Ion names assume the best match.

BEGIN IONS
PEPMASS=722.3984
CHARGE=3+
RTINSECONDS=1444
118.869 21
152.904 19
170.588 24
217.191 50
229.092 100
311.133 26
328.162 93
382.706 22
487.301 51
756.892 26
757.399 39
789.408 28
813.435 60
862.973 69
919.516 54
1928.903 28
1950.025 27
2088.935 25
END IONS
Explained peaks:
487.301 → y4
756.892 → y14^2
813.435 → y15^2 +I
862.973 → y16^2 +V
919.516 → y17^2 +I
229.092 → b2 +NN
328.162 → b3 +V
311.133 → b3-17
757.399 → y14^2 13C
Best match: NNVIVIGATNRPNSIDQALR (0.90)
Modifications: none
Chemical formula: C91H157N31O30
Calculated mass: 2164.1713 Da
Precursor error: +1.0 ppm
Share of listed intensity explained: 68%
Backbone bonds with an ion: 6 of 19
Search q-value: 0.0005
Measured neutral mass: 2164.173 Da
Order taken from the database: G7-D16, Q17-R20

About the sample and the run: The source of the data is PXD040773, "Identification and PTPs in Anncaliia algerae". Sample species: Anncaliia algerae. The study sought new polar tube proteins of the microsporidian Anncaliia algerae. Polar tubes were purified from germinated spores, and their proteins were extracted in three ways (total extract, SDS extract, and sequential SDS then DTT extract) and identified by LC-MS/MS. Sample details: material: purified polar tubes from germinated spores; extract: sequential extract: 2.5% SDS, then 2.5% SDS with 100 mM DTT. The peptides result from digestion with trypsin. MS instrument: Q Exactive HF | fragmentation: HCD.